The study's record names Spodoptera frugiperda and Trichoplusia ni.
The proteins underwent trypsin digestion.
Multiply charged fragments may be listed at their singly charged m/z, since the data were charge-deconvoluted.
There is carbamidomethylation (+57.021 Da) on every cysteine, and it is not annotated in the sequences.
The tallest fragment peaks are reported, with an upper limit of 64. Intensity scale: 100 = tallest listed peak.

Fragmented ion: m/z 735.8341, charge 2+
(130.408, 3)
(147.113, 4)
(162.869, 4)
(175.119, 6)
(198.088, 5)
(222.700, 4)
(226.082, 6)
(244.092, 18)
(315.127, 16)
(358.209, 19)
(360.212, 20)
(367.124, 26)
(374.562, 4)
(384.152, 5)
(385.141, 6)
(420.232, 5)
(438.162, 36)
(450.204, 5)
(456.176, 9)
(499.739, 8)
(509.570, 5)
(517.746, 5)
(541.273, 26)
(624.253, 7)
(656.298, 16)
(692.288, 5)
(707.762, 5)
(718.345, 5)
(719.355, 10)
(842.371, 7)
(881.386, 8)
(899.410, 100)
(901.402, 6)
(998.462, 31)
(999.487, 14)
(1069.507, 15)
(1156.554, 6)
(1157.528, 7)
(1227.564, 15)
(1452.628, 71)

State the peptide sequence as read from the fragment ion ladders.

Converting the precursor at m/z 735.8341 (2+) to neutral mass gives 1469.654 Da.

y-ion ladder, read starting at the C-terminus, from H2O plus a proton (19.018):
y1 147.113: +128.095 = K
y? 541.273: +394.160 = an unassigned stretch
y? 656.298: +115.025 = D
y? 842.371: +186.073 = W
y? 899.410: +57.039 = G
y? 998.462: +99.052 = V
y? 1069.507: +71.045 = A
y? 1156.554: +87.047 = S
MH+ minus the last y ion: 314.11 = an unassigned stretch

For the b series, read from the N-terminus and start from a proton (1.007):
b2 244.092: +243.085 = tentatively D + Q, or E + N, or G + W, order unknown
b3 315.127: +71.035 = A

Reading, N- to C-terminus: <gap 243.085>ASAVGWD<gap 394.160>K (unresolved stretches are given as masses).

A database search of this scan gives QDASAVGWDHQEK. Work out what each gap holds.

Gap 243.085 -> QD (243.086)
Gap 394.160 -> HQE (394.160)
Whole peptide: calculated 1469.654 Da, measured 1469.654.

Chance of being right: 0.99
Fragment annotation: y7+ (899.410) | y8+ (998.462) | y4+ (541.273) | b2+ (244.092) | b3+ (315.127) | y5+ (656.298) | y9+ (1069.507) | y11+ (1227.564) | b5-NH3+ (456.176) | y7-H2O+ (881.386) | y8++ (499.739) | y6+ (842.371) | y10+ (1156.554) | b2-H2O+ (226.082) | b4-NH3+ (385.141) | y7++ (450.204) | b4-H2O+ (384.152) | y1+ (147.113)